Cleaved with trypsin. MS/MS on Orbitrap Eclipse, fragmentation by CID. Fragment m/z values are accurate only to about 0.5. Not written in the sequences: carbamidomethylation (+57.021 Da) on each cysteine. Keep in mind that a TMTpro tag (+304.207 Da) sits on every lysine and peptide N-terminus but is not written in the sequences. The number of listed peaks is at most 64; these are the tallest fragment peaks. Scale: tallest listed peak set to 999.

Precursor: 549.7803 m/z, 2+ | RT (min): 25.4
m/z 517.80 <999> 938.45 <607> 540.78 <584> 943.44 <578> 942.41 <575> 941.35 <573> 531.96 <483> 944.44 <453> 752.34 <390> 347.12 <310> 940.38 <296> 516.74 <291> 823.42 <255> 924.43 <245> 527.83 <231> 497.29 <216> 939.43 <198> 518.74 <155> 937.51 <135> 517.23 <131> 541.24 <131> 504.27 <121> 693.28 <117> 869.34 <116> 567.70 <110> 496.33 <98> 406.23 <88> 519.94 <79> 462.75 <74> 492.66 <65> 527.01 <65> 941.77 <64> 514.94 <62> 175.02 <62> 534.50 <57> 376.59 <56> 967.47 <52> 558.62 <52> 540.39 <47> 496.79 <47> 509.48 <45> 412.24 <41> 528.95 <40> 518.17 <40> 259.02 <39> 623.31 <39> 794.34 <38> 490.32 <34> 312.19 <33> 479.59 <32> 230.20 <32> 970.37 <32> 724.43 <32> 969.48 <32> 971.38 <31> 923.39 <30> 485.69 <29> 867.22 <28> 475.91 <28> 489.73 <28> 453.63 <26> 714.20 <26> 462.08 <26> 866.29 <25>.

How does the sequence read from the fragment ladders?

The precursor m/z of 549.7803 at charge 2+ translates to a neutral mass of 1097.546 Da.

y series from the C-terminal end, starting value H2O + H+ (19.018):
y1 175.02: +156.00 = R
y3 347.12: +172.10 = a gap consistent with A + T, or D + G
y ion 693.28: +346.16 = a gap consistent with C(+57.02) + W
Gap between the last y ion and the whole peptide (MH+): 405.27 = T with the terminal +304.21

b ladder, read from the N-terminal end, beginning with a proton (1.007):
b1 406.23: +405.22 = T with the terminal +304.21
b3 623.31: +217.08 = a gap consistent with C(+57.02) + G
b4 752.34: +129.03 = E
b5 823.42: +71.08 = A
b6 924.43: +101.01 = T
Step from the final b ion to the whole peptide (MH+ - H2O): 156.11 = R

Reading, N- to C-terminus: T{217.08}EATR (unresolved stretches are given as masses).

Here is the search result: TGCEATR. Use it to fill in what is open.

The gap of 217.08 is GC[+57.0215], calculated 217.052.
Total: 1097.546 Da calculated, 1097.546 Da from the precursor.

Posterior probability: 0.98
Marked peaks: y1 at 175.02, y3 at 347.12, b1 at 406.23, prec-H2O^2 at 540.78, b3 at 623.31, y6 at 693.28, b4 at 752.34, b5 at 823.42, b6 at 924.43